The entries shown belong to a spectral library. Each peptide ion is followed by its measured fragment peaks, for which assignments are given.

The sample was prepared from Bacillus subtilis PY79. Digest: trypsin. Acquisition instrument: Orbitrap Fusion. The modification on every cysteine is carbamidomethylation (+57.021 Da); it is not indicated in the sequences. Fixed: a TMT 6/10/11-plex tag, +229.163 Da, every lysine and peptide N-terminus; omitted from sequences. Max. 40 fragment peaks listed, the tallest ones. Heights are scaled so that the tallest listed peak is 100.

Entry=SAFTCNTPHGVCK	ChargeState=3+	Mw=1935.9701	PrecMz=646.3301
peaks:
110.071(8.1) = immonium H
133.043(4.8) = immonium C(cam)
150.095(9.4)
150.111(15.2)
150.125(14.0)
150.147(6.0)
178.237(3.6)
195.088(3.8)
207.124(6.3)
230.171(21.7) = cleaved tag
235.119(7.9)
248.181(24.5)
259.269(100.0)
275.082(2.4)
317.202(2.9) = b1
376.276(8.5) = y1
388.240(9.5) = b2
415.232(5.8) = y5++
420.224(4.9)
535.310(21.2) = b3
544.293(3.3)
549.851(2.6)
566.377(4.7)
618.345(4.2) = b4-H2O
635.376(6.1) = y3
636.358(11.5) = b4
648.672(2.6)
692.399(35.3) = y4
705.380(4.1)
749.480(7.0)
755.418(2.8)
768.395(5.5) = a5
796.388(9.3) = b5
829.456(10.1) = y5
910.430(8.8) = b6
926.508(5.8) = y6
1011.481(7.0) = b7
1126.879(3.2)
1451.945(3.6)
1831.315(4.6)
END
ID confidence: almost certain

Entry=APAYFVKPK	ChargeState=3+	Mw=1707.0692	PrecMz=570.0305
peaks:
110.072(6.0)
171.113(15.1)
199.108(5.7)
230.171(41.6) = cleaved tag
240.135(7.1)
248.182(27.1)
259.268(100.0)
273.213(9.8) = a1
301.208(13.8) = b1
315.261(9.4)
343.256(22.1)
376.277(23.9) = y1
433.299(15.6)
457.299(10.7)
473.330(24.8) = y2
489.362(18.0)
589.389(8.8)
602.446(22.7)
701.515(11.9)
717.419(11.9)
772.550(9.8)
779.432(5.7) = b5
843.590(7.9)
929.657(5.6) = y4
935.559(7.3)
940.642(36.7)
997.671(17.8)
1025.665(12.9)
1037.696(19.5)
1074.716(6.4)
1076.724(6.3) = y5
1110.754(10.0)
1235.760(7.6) = b7
1239.794(6.2) = y6
1249.749(9.5)
1393.822(6.0)
1407.881(33.8) = y8
1478.919(5.6)
1549.952(35.4)
1708.096(76.1)
END
ID confidence: almost certain

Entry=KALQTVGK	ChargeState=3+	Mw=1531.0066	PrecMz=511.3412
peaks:
110.072(2.8)
150.096(1.6)
150.112(2.7)
150.127(2.3)
176.160(2.6)
178.233(2.7)
188.160(3.0)
230.171(18.6) = cleaved tag
248.182(17.5)
259.274(100.0)
275.172(1.6)
280.221(2.9)
315.261(1.6)
376.277(5.6) = y1
429.304(3.0)
430.301(2.0)
433.299(10.4) = y2
491.828(1.4) = b5-H2O++
500.341(2.0)
532.368(4.2) = y3
551.332(1.8)
587.430(5.3) = b1
630.476(7.6) = a2
633.416(6.8) = y4
658.470(6.5) = b2
742.483(2.2)
743.557(7.3) = a3
761.474(1.6) = y5
771.553(7.1) = b3
871.612(7.2) = a4
899.611(10.9) = b4
945.596(2.3) = y7
972.664(2.6) = a5
1000.661(8.4) = b5
1215.761(5.2)
1217.756(6.0)
1302.858(1.6)
1356.868(2.1)
1373.891(19.7)
1532.015(23.9) = precursor
END
ID confidence: almost certain